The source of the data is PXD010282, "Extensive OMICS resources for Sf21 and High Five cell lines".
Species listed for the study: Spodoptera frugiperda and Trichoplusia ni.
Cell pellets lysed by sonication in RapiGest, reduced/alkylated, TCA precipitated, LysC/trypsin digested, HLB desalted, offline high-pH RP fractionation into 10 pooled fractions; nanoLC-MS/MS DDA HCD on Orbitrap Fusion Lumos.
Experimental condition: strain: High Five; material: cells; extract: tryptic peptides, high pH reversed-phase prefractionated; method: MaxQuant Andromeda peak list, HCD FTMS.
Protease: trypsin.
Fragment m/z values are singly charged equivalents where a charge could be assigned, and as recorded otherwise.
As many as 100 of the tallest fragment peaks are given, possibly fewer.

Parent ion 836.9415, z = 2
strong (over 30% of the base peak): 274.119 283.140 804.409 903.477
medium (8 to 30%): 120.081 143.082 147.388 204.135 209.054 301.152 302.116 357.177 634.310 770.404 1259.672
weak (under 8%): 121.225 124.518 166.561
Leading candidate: (+43.01)-VGTLDQLVGLSDDLGK 0.35; alternatively anything else 0.65
Measured neutral mass: 1671.868 Da
Fragment annotation: 804.409 is y(8)+, 903.477 is y(9)+, 283.140 is b(3)-H2O+, 1259.672 is y(12)+, 301.152 is b(3)+, 357.177 is internal-LDQ, 204.135 is y(2)+, 634.310 is y(6)+, 770.404 is b(7)+, 143.082 is b(1)+